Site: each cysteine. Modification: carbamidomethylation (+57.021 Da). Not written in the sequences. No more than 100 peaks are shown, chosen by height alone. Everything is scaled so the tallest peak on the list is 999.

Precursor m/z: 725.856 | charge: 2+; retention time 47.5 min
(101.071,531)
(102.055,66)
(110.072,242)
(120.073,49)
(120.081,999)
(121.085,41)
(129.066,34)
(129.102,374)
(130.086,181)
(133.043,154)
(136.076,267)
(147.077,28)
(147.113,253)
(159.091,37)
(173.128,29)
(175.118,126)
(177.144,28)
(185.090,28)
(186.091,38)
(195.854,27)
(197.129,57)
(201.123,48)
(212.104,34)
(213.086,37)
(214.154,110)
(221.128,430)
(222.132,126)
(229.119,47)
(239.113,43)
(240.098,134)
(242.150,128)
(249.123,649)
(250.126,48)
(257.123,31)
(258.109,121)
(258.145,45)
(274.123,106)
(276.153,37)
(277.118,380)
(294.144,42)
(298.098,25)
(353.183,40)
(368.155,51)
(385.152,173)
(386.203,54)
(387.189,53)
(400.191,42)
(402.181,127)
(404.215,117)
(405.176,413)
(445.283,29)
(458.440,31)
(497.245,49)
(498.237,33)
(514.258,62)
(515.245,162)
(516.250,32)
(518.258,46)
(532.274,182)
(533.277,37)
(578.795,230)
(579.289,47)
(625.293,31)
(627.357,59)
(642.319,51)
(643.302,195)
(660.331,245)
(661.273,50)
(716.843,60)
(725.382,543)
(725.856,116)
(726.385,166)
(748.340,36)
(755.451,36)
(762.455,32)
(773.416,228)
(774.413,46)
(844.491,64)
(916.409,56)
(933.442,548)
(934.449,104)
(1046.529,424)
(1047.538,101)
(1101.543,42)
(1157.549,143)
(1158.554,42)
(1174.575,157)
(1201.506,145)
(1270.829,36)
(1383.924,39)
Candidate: FEQLCLQQQEK (prob. 0.99)
Chemical formula: C62H99N17O21S | Monoisotopic mass: 1449.6922 Da | Explained intensity: 71% | Bond coverage: 9 of 10 | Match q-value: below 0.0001 | Protein: Microtubule-actin cross-linking factor 1, isoforms 1/2/3/4/5 (MACF1, Q9UPN3) | Residues: 4202-4212 | Order not fixed by the main ion series: F1-E2
Fragment annotation: immonium Q at 101.07; immonium E at 102.06; immonium F at 120.08; immonium F isotope at 121.09; y1-H2O+ at 129.10; y1-NH3+ at 130.09; immonium C(cam) at 133.04; y1+ at 147.11; internal QL-CO at 214.15; internal EQ-H2O at 240.10; internal QL at 242.15; a2+ at 249.12; a2+ isotope at 250.13; internal QQ at 257.12; internal EQ at 258.11; y2-H2O+ at 258.15; internal LC at 274.12; y2+ at 276.15; b2+ at 277.12; y3-H2O+ at 386.20; y3-NH3+ at 387.19; internal QLC at 402.18; y3+ at 404.22; b3+ at 405.18; y4-H2O+ at 514.26; y4-NH3+ at 515.25; y4-NH3+ isotope at 516.25; b4+ at 518.26; y4+ at 532.27; y4+ isotope at 533.28; y9-H2O++ at 578.80; y9-NH3++ at 579.29; y5-H2O+ at 642.32; y5-NH3+ at 643.30; y5+ at 660.33; b5-NH3+ at 661.27; precursor-H2O++ at 716.84; precursor++ at 725.86; y6+ at 773.42; y6+ isotope at 774.41; y7-NH3+ at 916.41; y7+ at 933.44; y7+ isotope at 934.45; y8+ at 1046.53; y8+ isotope at 1047.54; b9-H2O+ at 1157.55; b9-H2O+ isotope at 1158.55; y9+ at 1174.58

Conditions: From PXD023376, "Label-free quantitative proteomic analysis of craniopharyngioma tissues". Origin (species): Homo sapiens. Experimental condition: material: tumor tissue; clinical group: adamantinomatous craniopharyngioma. Enzymatic digestion was performed using trypsin. Fragmentation was carried out by HCD, with Q Exactive Plus as the instrument.